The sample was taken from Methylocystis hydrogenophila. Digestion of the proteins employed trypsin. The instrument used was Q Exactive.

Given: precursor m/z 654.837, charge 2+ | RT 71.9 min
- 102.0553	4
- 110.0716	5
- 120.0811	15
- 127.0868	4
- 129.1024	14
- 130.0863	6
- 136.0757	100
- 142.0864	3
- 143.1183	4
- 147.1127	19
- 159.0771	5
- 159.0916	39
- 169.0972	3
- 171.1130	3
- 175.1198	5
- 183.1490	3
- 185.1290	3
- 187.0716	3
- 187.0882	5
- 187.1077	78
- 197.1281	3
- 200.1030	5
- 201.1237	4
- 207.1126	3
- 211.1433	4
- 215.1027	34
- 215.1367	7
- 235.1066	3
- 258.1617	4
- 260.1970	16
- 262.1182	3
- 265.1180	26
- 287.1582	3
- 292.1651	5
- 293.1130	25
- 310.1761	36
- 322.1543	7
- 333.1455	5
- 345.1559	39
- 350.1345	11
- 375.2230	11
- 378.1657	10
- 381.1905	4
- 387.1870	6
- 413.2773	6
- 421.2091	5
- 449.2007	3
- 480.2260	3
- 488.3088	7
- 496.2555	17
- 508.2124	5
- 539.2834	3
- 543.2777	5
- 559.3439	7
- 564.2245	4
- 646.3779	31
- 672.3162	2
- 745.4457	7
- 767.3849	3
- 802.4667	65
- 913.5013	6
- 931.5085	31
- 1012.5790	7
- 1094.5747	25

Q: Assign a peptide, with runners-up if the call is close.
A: DVYEGVSALDLK 99%

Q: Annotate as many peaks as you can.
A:
m/z 147.1127: y1
m/z 260.1970: y2
m/z 375.2230: y3
m/z 488.3088: y4
m/z 559.3439: y5
m/z 646.3779: y6
m/z 745.4457: y7
m/z 802.4667: y8
m/z 931.5085: y9
m/z 1094.5747: y10
m/z 215.1027: b2
m/z 378.1657: b3
m/z 564.2245: b5
m/z 129.1024: y1-H2O
m/z 130.0863: y1-NH3
m/z 913.5013: y9-H2O
m/z 187.1077: a2
m/z 159.0771: int(SA)
m/z 185.1290: int(AL)
m/z 187.0716: int(EG)
m/z 265.1180: int(YE-CO)
m/z 293.1130: int(YE)
m/z 350.1345: int(YEG)
m/z 387.1870: int(SALD)
m/z 449.2007: int(VYEG)
m/z 102.0553: E immonium
m/z 136.0757: Y immonium